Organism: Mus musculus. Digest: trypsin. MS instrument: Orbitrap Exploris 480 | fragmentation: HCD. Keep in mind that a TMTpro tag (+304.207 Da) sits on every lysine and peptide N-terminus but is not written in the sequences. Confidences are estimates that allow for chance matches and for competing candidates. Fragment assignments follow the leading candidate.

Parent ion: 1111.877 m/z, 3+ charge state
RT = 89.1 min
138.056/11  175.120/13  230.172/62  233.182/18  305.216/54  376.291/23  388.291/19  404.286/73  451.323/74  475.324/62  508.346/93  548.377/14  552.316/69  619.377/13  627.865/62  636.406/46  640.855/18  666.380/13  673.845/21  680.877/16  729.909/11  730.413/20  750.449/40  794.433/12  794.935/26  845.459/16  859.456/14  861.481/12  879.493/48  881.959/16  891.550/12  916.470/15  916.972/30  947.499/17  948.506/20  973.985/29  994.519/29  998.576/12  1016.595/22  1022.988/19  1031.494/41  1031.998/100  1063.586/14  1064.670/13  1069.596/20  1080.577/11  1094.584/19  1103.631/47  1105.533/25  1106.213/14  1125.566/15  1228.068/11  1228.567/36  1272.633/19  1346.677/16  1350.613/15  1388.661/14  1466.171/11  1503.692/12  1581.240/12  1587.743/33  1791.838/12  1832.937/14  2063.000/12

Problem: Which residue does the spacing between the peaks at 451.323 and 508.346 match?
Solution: With a residue mass of 57.021, glycine (G) matches the gap of 57.023.

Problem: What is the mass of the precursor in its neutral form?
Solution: Computed: 3332.609 Da. Method: (m/z − 1.00728) × 3.

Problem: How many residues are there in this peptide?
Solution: 23 residues in total.

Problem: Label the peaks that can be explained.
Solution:
- y1 +K, 451.323
- y2 +G, 508.346
- y3 +Q, 636.406
- y4 +N, 750.449
- y5 +E, 879.493
- y6 +D, 994.519
- y7 +M, 1125.566
- y8 +F, 1272.633
- b1 +V, 404.286
- b2 +A, 475.324
- b5 +PYR, 891.550
- b7 +PD, 1103.631
- b7²⁺, 552.316
- b10²⁺ +QQV, 729.909
- b11²⁺ +E, 794.433
- b13²⁺ +ED, 916.470
- b14²⁺ +D, 973.985
- b15²⁺ +D, 1031.494
- b18²⁺ +FMD, 1228.068
- y3-NH3, 619.377
- y5-H2O, 861.481
- b15-NH3²⁺, 1022.988
- a1, 376.291
- tag ion, 305.216
- b13²⁺ iso1, 916.972
- b15²⁺ iso1, 1031.998

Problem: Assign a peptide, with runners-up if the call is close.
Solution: VAPYRPDQQVEEDDDFMDENQGK
Certainty: 0.99